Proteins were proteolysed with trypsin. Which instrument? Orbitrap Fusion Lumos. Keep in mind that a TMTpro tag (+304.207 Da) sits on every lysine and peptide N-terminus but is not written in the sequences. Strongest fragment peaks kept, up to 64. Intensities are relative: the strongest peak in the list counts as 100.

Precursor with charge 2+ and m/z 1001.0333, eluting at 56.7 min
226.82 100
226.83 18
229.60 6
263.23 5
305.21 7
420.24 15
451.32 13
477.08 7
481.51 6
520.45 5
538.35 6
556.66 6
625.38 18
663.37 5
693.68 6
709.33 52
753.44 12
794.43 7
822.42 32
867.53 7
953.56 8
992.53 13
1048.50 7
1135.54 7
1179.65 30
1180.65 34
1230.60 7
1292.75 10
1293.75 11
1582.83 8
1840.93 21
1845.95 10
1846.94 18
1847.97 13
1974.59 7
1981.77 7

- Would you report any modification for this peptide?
  No, none.

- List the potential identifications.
  DSSDLPESLQSSK
Posterior probability: 99%
Lower-ranked matches: none

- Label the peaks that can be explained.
  305.21 = intact tag | 420.24 = b1 | 451.32 = y1 | 538.35 = y2 | 625.38 = y3 | 709.33 = b4 | 753.44 = y4 | 822.42 = b5 | 953.56 = y6 | 992.53 = prec-NH3(2+) | 1048.50 = b7 | 1135.54 = b8 | 1179.65 = y8 | 1180.65 = y8 isotope | 1292.75 = y9 | 1293.75 = y9 isotope